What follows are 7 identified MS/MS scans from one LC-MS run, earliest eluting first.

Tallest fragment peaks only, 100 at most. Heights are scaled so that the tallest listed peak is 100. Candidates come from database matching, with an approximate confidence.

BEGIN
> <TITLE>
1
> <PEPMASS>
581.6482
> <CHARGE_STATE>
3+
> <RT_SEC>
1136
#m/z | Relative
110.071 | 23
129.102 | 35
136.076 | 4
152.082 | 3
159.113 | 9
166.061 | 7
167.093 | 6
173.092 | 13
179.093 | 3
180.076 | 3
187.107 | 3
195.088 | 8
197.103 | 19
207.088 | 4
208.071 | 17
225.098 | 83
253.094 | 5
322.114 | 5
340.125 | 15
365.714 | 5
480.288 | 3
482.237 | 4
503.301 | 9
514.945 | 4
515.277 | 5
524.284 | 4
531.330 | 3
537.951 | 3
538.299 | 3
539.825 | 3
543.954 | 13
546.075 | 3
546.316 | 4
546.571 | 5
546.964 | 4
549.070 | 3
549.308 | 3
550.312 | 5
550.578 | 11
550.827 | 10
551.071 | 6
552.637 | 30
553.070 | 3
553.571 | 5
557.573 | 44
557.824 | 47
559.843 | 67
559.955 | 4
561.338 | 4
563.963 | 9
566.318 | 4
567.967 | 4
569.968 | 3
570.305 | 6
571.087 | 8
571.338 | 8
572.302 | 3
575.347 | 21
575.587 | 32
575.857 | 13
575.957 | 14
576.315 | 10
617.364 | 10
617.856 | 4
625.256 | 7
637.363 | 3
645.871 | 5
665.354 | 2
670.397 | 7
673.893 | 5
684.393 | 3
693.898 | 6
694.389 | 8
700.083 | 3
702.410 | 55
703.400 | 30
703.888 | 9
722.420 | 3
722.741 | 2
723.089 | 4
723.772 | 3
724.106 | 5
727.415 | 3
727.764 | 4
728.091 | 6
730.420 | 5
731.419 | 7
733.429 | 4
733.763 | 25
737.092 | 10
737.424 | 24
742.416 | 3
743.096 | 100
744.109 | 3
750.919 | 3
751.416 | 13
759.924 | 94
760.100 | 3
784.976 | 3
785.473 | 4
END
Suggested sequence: SHDGLDGPTYKKRRL (good)
Assignments:
110.071 imm H
136.076 imm Y
197.103 a2
207.088 b2-H2O
225.098 b2
322.114 b3-H2O
340.125 b3
531.330 y8^2+
552.637 y14^3+
559.843 y9^2+
625.256 b6
673.893 y11^2+
693.898 y12-NH3^2+
702.410 y12^2+
750.919 y13-H2O^2+
751.416 y13-NH3^2+
759.924 y13^2+

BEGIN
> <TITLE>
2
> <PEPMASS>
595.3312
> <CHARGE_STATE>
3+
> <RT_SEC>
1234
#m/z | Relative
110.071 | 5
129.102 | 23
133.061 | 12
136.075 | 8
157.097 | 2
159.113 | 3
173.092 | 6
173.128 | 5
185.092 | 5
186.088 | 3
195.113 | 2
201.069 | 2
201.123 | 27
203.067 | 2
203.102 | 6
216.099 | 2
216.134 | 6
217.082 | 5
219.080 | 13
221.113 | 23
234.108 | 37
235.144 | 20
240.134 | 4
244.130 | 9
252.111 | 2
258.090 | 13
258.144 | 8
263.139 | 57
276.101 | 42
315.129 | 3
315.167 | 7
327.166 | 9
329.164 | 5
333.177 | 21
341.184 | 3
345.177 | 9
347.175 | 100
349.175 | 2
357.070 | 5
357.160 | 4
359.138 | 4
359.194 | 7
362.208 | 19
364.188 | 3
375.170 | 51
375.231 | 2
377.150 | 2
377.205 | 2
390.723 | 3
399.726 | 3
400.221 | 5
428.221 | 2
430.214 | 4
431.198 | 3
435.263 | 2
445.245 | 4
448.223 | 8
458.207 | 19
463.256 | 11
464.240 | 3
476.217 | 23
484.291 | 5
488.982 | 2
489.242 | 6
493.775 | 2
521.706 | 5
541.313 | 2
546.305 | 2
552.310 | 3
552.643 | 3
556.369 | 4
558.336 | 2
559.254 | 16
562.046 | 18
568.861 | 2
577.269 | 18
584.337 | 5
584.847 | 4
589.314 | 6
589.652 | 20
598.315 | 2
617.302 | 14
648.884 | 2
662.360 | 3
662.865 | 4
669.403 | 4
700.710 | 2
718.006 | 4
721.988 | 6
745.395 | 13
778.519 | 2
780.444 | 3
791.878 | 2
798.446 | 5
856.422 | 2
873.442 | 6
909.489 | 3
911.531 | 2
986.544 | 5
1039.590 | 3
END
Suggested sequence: RDVIGKELQKQGRQE (good)
Assignments:
390.723 b7-H2O^2+
399.726 b7^2+
428.221 y7-H2O^2+
484.291 b4
489.242 y4
493.775 y8^2+
541.313 b5
584.337 b10^2+
589.652 precursor-NH3^3+
617.302 y5
669.403 b6
745.395 y6
780.444 b7-H2O
798.446 b7
856.422 y7-NH3
873.442 y7
911.531 b8
986.544 y8
1039.590 b9

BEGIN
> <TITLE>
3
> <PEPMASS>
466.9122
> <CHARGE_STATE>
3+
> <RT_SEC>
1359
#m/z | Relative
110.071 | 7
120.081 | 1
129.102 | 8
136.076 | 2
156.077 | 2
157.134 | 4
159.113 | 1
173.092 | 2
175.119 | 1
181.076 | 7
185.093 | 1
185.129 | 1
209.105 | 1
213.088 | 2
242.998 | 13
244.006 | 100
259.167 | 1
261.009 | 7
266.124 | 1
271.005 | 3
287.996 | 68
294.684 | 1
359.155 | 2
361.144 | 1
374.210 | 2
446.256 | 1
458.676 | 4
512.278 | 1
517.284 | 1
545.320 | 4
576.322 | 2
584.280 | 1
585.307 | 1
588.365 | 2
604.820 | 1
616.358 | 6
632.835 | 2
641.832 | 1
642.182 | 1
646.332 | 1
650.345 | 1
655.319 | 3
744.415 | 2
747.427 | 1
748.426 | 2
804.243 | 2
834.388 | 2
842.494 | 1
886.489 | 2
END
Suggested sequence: VARFAAQAAHQGTA (good)
Assignments:
110.071 imm H
120.081 imm F
173.092 y2-H2O
359.155 y4-NH3
512.278 b10^2+
545.320 b5
584.280 y6
588.365 a6
604.820 b12^2+
616.358 b6
646.332 b13-H2O^2+
655.319 y7
744.415 b7
886.489 b9

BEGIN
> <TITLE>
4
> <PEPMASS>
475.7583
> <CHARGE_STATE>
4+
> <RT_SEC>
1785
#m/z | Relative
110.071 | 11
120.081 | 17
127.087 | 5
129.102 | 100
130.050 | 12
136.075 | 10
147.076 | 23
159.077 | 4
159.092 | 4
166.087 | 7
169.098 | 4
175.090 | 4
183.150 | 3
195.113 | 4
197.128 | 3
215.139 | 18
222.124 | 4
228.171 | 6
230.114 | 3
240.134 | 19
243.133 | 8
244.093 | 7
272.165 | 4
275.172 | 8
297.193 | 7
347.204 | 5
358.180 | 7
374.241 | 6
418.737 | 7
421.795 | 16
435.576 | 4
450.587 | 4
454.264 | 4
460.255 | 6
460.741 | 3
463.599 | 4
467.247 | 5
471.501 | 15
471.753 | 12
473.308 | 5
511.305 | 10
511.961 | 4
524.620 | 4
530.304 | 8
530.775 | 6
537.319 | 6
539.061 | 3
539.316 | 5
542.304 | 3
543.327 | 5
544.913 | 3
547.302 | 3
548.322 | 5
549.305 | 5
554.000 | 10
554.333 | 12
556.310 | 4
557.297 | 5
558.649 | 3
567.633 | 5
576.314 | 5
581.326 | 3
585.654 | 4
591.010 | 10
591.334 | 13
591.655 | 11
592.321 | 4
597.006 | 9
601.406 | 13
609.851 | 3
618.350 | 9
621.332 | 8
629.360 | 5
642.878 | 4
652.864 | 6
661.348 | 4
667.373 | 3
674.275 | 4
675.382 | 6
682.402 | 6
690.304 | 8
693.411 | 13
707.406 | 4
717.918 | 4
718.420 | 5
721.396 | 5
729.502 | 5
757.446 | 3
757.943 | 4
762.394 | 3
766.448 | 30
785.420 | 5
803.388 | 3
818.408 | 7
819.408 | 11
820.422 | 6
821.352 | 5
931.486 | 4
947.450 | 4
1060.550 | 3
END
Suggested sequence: KAMQSLKSRGYVKEQF (good)
Assignments:
120.081 imm F
136.075 imm Y
166.087 y1
450.587 b12^3+
471.501 precursor-NH3^4+
471.753 precursor-NH3^4+ isotope
557.297 y9^2+
567.633 y14^3+
621.332 y10^2+
675.382 b12^2+
721.396 y12^2+
785.420 y13^2+

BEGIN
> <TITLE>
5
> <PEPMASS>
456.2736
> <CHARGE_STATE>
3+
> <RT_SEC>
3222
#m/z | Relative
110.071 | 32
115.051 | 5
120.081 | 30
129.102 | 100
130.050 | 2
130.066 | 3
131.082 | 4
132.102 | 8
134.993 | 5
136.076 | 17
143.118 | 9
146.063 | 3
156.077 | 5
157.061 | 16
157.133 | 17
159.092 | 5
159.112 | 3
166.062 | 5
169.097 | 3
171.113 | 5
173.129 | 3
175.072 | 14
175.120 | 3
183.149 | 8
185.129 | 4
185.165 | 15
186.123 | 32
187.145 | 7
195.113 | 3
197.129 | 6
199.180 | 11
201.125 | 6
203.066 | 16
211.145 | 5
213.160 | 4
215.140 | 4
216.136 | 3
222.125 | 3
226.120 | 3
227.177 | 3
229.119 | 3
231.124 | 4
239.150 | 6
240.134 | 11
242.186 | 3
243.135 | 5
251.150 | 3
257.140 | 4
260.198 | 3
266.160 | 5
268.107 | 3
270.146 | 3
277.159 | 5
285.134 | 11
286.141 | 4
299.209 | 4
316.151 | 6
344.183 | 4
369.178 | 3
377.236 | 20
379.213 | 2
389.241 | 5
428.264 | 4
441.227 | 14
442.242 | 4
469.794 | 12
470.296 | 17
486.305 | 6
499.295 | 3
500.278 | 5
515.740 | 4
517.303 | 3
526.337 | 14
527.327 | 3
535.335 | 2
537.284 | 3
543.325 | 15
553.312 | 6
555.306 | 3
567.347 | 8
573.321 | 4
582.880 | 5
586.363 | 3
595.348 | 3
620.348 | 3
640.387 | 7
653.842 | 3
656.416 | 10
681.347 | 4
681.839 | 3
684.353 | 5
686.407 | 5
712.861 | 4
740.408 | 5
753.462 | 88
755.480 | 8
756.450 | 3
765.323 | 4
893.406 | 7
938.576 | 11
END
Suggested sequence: SDLLGKPLGPRTL (firm)
Assignments:
132.102 y1
175.072 a2
186.123 y3-H2O^2+
203.066 b2
215.140 y2-H2O
299.209 int. LGK
316.151 b3
377.236 y7^2+
469.794 y9^2+
486.305 y4
526.337 y10^2+
543.325 y5
582.880 y11^2+
640.387 y12^2+
656.416 y6
753.462 y7
938.576 y9

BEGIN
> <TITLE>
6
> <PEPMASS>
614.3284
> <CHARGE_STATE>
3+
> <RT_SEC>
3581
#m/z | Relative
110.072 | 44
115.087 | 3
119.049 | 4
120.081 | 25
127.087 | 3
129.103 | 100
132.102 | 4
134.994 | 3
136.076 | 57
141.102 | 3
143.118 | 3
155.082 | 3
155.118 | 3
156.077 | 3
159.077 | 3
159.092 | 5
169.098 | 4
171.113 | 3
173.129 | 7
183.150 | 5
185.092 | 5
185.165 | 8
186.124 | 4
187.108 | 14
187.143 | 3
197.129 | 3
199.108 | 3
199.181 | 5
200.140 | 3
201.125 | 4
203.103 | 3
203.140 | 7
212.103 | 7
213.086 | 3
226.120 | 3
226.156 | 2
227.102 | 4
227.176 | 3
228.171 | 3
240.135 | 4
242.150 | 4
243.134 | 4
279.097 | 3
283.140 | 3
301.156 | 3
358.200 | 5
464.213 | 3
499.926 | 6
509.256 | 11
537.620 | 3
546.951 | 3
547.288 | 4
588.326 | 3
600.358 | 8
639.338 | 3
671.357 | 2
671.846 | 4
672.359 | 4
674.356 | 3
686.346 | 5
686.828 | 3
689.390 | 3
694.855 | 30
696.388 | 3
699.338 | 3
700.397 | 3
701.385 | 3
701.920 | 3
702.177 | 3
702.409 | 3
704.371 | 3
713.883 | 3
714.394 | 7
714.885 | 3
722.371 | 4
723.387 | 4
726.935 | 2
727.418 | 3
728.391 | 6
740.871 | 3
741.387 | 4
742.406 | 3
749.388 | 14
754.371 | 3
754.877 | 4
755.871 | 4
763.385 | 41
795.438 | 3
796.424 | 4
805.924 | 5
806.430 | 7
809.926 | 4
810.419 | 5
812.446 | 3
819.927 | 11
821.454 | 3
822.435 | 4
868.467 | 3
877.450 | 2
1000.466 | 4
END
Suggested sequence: KGDYPLEAVRMQHLIA (firm)
Assignments:
110.072 imm H
136.076 imm Y
169.098 b2-NH3
186.124 b2
203.140 y2
283.140 b3-H2O
301.156 b3
464.213 b4
674.356 b6
686.346 b12-NH3^2+
689.390 y12^2+
694.855 b12^2+
754.371 b13-H2O^2+
754.877 b13-NH3^2+
763.385 b13^2+
819.927 b14^2+

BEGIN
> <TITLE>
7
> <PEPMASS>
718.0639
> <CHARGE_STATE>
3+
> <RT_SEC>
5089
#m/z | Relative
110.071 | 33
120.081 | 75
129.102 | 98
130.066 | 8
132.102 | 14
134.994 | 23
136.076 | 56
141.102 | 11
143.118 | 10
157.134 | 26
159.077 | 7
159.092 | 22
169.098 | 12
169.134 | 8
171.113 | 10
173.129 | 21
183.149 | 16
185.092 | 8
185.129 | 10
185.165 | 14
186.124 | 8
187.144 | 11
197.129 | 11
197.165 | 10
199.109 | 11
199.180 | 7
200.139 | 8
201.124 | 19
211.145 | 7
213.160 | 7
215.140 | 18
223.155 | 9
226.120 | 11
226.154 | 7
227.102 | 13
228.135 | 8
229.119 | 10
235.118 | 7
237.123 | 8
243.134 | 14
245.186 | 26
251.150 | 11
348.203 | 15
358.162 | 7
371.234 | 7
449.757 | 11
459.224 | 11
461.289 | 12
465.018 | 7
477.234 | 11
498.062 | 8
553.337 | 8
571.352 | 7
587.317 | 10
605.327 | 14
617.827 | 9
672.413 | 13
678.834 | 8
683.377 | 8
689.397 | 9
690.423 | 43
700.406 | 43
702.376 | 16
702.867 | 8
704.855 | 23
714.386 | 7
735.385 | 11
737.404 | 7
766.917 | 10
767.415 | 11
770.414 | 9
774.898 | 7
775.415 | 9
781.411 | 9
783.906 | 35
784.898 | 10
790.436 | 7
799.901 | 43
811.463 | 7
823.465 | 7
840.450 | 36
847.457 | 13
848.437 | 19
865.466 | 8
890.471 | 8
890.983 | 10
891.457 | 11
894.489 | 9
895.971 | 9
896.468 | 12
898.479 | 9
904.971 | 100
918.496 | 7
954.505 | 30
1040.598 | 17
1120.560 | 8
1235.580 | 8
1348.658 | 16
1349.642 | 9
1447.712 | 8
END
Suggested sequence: LPHILDTGAAGRNSYLEVLL (firm)
Assignments:
110.071 imm H
132.102 y1
136.076 imm Y
183.149 a2
211.145 b2
245.186 y2
348.203 b3
461.289 b4
689.397 b6
702.376 b14^2+
774.898 b15-H2O^2+
783.906 b15^2+
790.436 b7
840.450 b16^2+
847.457 b8
894.489 y17-NH3^2+
895.971 b17-H2O^2+
896.468 b17-NH3^2+
904.971 b17^2+
918.496 b9
954.505 b18^2+

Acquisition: The study covers Escherichia coli and Homo sapiens. The peptides went into the measurement without being digested by a protease. MS instrument: Orbitrap Exploris 480 | fragmentation: HCD.